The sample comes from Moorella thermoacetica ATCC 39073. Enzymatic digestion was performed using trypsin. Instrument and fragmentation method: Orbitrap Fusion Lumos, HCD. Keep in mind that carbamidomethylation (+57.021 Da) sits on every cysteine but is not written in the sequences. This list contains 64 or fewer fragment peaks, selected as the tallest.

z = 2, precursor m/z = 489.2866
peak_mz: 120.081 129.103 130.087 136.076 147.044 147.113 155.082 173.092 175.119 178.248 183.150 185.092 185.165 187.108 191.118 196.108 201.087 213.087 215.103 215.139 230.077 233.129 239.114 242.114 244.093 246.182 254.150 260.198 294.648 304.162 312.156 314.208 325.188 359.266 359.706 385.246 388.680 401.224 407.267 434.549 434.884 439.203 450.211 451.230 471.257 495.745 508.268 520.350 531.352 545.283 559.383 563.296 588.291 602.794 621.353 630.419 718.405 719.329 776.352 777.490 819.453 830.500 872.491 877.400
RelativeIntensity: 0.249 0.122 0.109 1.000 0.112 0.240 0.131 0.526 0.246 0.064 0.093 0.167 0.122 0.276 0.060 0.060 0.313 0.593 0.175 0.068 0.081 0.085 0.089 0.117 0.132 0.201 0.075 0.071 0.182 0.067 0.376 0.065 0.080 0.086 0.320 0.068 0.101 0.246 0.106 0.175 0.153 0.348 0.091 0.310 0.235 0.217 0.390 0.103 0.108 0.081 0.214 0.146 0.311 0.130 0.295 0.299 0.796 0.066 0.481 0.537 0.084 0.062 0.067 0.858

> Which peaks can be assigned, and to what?
mz,ion
120.081,imm. F
129.103,y1-H2O
130.087,y1-NH3
147.113,y1
173.092,a2
201.087,b2
246.182,y2
314.208,int(SLL)
359.266,y3
385.246,int(ASLL)
559.383,y5
630.419,y6
777.490,y7

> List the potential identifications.
AEFASLLVK, probability 99%
Another precursor seems to contribute: YPDVITGMHFER/3 at m/z 488.90, with y1 175.119, y2 304.162, y3 451.230, y4 588.291, y5 719.329, y6 776.352, y7 877.400